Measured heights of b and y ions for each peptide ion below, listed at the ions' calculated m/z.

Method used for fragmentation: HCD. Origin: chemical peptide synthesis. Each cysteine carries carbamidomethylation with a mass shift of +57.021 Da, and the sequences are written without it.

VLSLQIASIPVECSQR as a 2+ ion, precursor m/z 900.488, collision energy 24
175.119 / 17 [y1], 213.160 / 41 [b2], 300.192 / 55 [b3], 303.178 / 6 [y2], 390.210 / 13 [y3], 413.276 / 27 [b4], 541.334 / 122 [b5], 550.240 / 41 [y4]
654.419 / 112 [b6], 679.283 / 39 [y5], 694.354 / 9 [y12 2+], 725.456 / 76 [b7], 750.896 / 6 [y13 2+], 778.351 / 14 [y6], 812.488 / 36 [b8], 875.404 / 999 [y7]
925.572 / 40 [b9], 988.488 / 121 [y8], 1075.520 / 288 [y9], 1146.557 / 406 [y10], 1259.641 / 175 [y11], 1387.700 / 94 [y12], 1500.784 / 9 [y13], 1587.816 / 12 [y14]

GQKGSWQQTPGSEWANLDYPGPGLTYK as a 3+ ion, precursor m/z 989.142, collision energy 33
147.113 / 64 [y1], 186.087 / 74 [b2], 310.176 / 73 [y2], 371.204 / 26 [b4], 411.224 / 138 [y3], 416.732 / 63 [y8 2+], 458.236 / 50 [b5], 524.308 / 49 [y4]
644.315 / 67 [b6], 669.340 / 26 [y12 2+], 678.382 / 239 [y6], 735.404 / 174 [y7], 772.374 / 64 [b7], 779.358 / 22 [b14 2+], 814.876 / 32 [b15 2+], 832.456 / 999 [y8]
900.432 / 63 [b8], 928.440 / 26 [b17 2+], 995.520 / 292 [y9], 1001.480 / 122 [b9], 1110.547 / 221 [y10], 1223.631 / 94 [y11], 1337.674 / 103 [y12], 1371.629 / 53 [b13]
1408.711 / 69 [y13]

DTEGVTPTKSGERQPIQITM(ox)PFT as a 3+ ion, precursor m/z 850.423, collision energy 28
120.066 / 137 [y1], 217.082 / 96 [b2], 267.134 / 122 [y2], 346.124 / 70 [b3], 364.187 / 999 [y3], 403.146 / 257 [b4], 465.232 / 93 [b9 2+], 502.214 / 235 [b5]
511.222 / 59 [y4], 603.262 / 240 [b6], 674.358 / 210 [y11 2+], 743.860 / 163 [b14 2+], 848.929 / 378 [b16 2+], 912.958 / 419 [b17 2+], 969.500 / 381 [b18 2+], 1020.024 / 256 [b19 2+]
1093.542 / 947 [b20 2+]

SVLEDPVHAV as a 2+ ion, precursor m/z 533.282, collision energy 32
118.086 / 142 [y1], 187.108 / 999 [b2], 189.123 / 51 [y2], 300.192 / 159 [b3], 326.182 / 996 [y3], 425.251 / 61 [y4], 440.232 / 76 [y8 2+], 522.303 / 893 [y5]
637.330 / 682 [y6], 766.373 / 583 [y7], 879.457 / 988 [y8]

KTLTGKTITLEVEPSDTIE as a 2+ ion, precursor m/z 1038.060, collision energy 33
148.060 / 99 [y1], 230.150 / 53 [b2], 261.145 / 175 [y2], 343.234 / 71 [b3], 444.282 / 107 [b4], 477.219 / 39 [y4], 501.303 / 111 [b5], 593.856 / 131 [b11 2+]
629.398 / 372 [b6], 643.390 / 140 [b12 2+], 661.304 / 999 [y6], 707.911 / 143 [b13 2+], 730.446 / 117 [b7], 790.346 / 102 [y7], 799.954 / 80 [b15 2+], 843.530 / 328 [b8]
857.467 / 87 [b16 2+], 907.991 / 129 [b17 2+], 944.578 / 174 [b9], 1057.662 / 351 [b10], 1186.704 / 401 [b11], 1285.773 / 448 [b12], 1414.815 / 939 [b13]

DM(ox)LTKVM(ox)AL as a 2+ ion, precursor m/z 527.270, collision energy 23
132.102 / 117 [y1], 203.139 / 355 [y2], 263.070 / 819 [b2], 350.174 / 116 [y3], 376.154 / 218 [b3], 396.238 / 13 [y7 2+], 426.204 / 218 [b7 2+], 449.243 / 61 [y4]
461.722 / 450 [b8 2+], 469.756 / 71 [y8 2+], 477.201 / 145 [b4], 577.338 / 176 [y5], 605.296 / 24 [b5], 678.385 / 672 [y6], 704.365 / 114 [b6], 791.470 / 999 [y7]
851.400 / 359 [b7], 922.437 / 199 [b8]

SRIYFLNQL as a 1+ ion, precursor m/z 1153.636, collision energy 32
244.140 / 566 [b2], 357.224 / 348 [b3], 374.203 / 459 [y3], 487.287 / 285 [y4], 520.288 / 425 [b4], 634.356 / 266 [y5], 667.356 / 458 [b5], 780.440 / 725 [b6]
894.483 / 844 [b7], 1022.542 / 999 [b8]

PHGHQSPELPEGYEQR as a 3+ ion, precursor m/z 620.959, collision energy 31
175.119 / 53 [y1], 235.119 / 72 [b2], 279.133 / 22 [b5 2+], 298.145 / 9 [y4 2+], 303.178 / 91 [y2], 322.649 / 78 [b6 2+], 371.175 / 46 [b7 2+], 429.199 / 60 [b4]
432.220 / 32 [y3], 435.696 / 624 [b8 2+], 439.704 / 844 [y7 2+], 492.238 / 244 [b9 2+], 496.246 / 65 [y8 2+], 540.765 / 21 [b10 2+], 557.258 / 78 [b5], 595.283 / 56 [y4]
605.286 / 22 [b11 2+], 609.293 / 51 [y10 2+], 644.290 / 171 [b6], 652.305 / 371 [y5], 715.328 / 15 [b13 2+], 741.343 / 18 [b7], 781.348 / 241 [y6], 870.385 / 224 [b8]
878.400 / 999 [y7], 882.408 / 43 [y15 2+], 983.469 / 243 [b9], 991.484 / 61 [y8], 1120.527 / 23 [y9], 1217.580 / 28 [y10]